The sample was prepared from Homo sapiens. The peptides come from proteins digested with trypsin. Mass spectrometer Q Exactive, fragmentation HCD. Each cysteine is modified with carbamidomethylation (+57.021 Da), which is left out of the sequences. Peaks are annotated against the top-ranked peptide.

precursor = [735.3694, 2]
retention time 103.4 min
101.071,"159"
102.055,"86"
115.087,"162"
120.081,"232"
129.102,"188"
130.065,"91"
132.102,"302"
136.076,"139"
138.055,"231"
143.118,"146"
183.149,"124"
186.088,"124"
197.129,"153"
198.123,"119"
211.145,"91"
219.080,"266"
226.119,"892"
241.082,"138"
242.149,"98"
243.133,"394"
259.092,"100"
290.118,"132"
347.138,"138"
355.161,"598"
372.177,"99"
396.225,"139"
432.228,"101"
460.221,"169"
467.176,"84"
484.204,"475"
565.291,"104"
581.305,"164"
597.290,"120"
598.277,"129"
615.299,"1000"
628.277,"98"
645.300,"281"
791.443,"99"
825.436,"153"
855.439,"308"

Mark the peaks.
[(132.102, "y1"), (615.299, "y5"), (825.436, "y7"), (219.080, "b2"), (290.118, "b3"), (347.138, "b4"), (460.221, "b5"), (645.300, "b7"), (855.439, "b9"), (243.133, "y2-H2O"), (372.177, "y3-H2O"), (597.290, "y5-H2O"), (598.277, "y5-NH3"), (226.119, "b3-CH4SO"), (396.225, "b5-CH4SO"), (581.305, "b7-CH4SO"), (628.277, "b7-NH3"), (791.443, "b9-CH4SO"), (432.228, "a5"), (183.149, "internal PL-CO"), (186.088, "internal GQ"), (211.145, "internal PL"), (241.082, "internal EE-H2O"), (242.149, "internal AGL"), (259.092, "internal EE"), (355.161, "internal PQE"), (484.204, "internal PQEE"), (101.071, "imm. Q"), (102.055, "imm. E")]

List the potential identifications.
AM[Oxidation]AGLGQPLPQEEL
Confidence: 0.99
Other contenders: none

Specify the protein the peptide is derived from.
Calmodulin-like protein 5 (CALML5, Q9NZT1), residues 106 to 119.